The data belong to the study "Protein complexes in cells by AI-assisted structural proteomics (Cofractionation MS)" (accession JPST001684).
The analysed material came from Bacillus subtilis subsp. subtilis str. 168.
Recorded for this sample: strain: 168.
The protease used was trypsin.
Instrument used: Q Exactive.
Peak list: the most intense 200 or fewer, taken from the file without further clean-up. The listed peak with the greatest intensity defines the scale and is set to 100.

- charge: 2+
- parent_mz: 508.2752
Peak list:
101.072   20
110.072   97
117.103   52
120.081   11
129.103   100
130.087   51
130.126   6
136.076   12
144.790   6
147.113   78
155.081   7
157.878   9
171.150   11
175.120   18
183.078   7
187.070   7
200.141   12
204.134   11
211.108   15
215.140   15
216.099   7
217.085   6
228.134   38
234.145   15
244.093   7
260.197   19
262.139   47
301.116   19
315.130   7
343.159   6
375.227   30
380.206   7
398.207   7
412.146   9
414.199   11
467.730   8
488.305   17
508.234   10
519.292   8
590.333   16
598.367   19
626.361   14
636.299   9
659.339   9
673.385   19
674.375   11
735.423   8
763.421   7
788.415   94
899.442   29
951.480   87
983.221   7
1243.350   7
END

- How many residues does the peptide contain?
  9 residues long.

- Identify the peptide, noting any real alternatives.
  VQDGQIIDK
Reliability: almost certain, 99%

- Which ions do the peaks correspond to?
  * 129.103 = y1-H2O
* 788.415 = y7
* 147.113 = y1
* 130.087 = y1-NH3
* 262.139 = y2
* 228.134 = b2
* 375.227 = y3
* 899.442 = y8-NH3
* 101.072 = immonium Q
* 598.367 = y5-H2O
* 301.116 = internal QDG
* 673.385 = y6
* 488.305 = y4
* 211.108 = b2-NH3
* 200.141 = a2
* 414.199 = internal DGQI
* 343.159 = b3

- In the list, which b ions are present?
  b2 and b3.